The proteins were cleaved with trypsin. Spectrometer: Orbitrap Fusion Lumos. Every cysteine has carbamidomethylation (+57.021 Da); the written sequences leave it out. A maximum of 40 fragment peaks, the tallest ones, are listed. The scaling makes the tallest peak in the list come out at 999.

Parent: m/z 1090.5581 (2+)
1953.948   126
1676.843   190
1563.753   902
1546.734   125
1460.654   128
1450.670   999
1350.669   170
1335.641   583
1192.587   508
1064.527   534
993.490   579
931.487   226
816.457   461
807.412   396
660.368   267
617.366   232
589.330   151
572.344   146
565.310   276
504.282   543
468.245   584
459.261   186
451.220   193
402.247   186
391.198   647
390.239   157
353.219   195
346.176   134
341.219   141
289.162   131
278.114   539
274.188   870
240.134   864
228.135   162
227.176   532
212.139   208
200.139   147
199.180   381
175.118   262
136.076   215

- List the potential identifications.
  IIYNILDE(+14.02)QAWNQYLNR (prob. 90%)

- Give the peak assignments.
  136.076 -> Y immonium, 175.118 -> y(1), 199.180 -> a(2), 200.139 -> internal NI-CO, 227.176 -> b(2), 228.135 -> internal NI, 278.114 -> internal YN, 289.162 -> y(2), 341.219 -> internal NIL, 390.239 -> b(3), 391.198 -> internal IYN, 402.247 -> y(3), 504.282 -> b(4), 565.310 -> y(4), 617.366 -> b(5), 807.412 -> y(6), 993.490 -> y(7), 1064.527 -> y(8), 1192.587 -> y(9), 1335.641 -> y(10), 1450.670 -> y(11), 1546.734 -> y(12)-NH3, 1563.753 -> y(12), 1676.843 -> y(13), 1953.948 -> y(15)

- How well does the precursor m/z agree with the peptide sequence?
  The error is -2.1 ppm, given a calculated m/z of 1090.5604.

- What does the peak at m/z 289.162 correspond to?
  Peak at m/z 289.162, assigned y(2): the last 2 residues (NR), charge 1+.

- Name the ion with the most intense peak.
  The ion observed at m/z 1450.670 is y(11). It represents the last 11 residues (DEQAWNQYLNR), charge 1+.